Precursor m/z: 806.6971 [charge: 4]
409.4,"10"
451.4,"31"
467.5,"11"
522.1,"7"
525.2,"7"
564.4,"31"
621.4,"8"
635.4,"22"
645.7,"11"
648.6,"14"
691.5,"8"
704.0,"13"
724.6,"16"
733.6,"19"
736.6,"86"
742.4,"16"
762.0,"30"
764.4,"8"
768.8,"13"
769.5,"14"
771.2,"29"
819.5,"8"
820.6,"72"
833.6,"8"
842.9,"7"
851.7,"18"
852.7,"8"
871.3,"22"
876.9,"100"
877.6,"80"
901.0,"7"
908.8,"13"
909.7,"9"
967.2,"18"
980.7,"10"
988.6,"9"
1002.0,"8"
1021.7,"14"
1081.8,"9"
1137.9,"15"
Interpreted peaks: y1 +K(+304.21) = 451.4 | y2 +I = 564.4 | y3 +A = 635.4 | y4 +E = 764.4 | y5 +S = 851.7 | y11++ = 736.6 | y13++ +VL = 842.9 | y14++ +G = 871.3 | b5 = 980.7 | b8++ +SVE = 648.6 | b11++ +STG = 771.2 | b12++ +V = 820.6 | b13++ +L = 876.9 | b18++ = 1137.9 | b4 or y5-H2O = 833.6 | y5 isotope = 852.7
Sequences that fit:
- (+304.21)-DHYIFSVESTGVLPPDVLVSEAIK(+304.21) (99%)
Chemical formula: C134[13C]14H235N33[15N]2O44
Calculated monoisotopic mass: 3222.7638 Da
Precursor error: -1.4 ppm
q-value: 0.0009

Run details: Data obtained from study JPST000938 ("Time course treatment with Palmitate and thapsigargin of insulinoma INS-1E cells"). Biological source: Rattus rattus. The sample: material: INS-1E insulinoma cells; strain: INS-1E. Proteins were proteolysed with trypsin. Instrument: LTQ Orbitrap Velos, CID. Fragment m/z values are accurate only to about 0.5.